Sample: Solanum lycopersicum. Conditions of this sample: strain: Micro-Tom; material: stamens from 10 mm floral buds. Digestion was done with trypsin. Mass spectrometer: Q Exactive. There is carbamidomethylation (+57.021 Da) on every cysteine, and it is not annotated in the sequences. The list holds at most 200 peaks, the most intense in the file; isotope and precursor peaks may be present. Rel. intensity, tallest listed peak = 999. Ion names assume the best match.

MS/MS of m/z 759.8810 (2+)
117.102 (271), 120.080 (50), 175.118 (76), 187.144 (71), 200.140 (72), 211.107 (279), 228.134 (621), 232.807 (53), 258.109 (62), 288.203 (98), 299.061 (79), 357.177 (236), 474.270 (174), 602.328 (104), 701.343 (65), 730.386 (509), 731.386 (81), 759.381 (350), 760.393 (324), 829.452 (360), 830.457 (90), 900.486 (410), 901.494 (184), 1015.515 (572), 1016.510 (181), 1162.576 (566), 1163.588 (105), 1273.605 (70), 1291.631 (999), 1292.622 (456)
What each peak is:
ion	m/z
y1 +R	175.118
y2 +L	288.203
y4 +GE	474.270
y5 +Q	602.328
y6 +Q	730.386
y7 +V	829.452
y8 +A	900.486
y9 +D	1015.515
y10 +F	1162.576
y11 +E	1291.631
b2 +VQ	228.134
b3 +E	357.177
y11-H2O	1273.605
y12-H2O(2+)	701.343
b2-NH3	211.107
a2	200.140
internal QE	258.109
imm. F	120.080
y6 M+1	731.386
y7 M+1	830.457
y8 M+1	901.494
y9 M+1	1016.510
y10 M+1	1163.588
Likeliest peptide: VQEFDAVQQGELR, confident, 99%
Formula: C65H103N19O23 | Mass error: +0.0 ppm | Backbone bonds with an ion: 10 of 12 | Protein match: DUF7725 domain-containing protein (A0A3Q7FMM8) | Location: 256-268 | Protein's organism: Solanum lycopersicum | Neutral mass: 1517.747 Da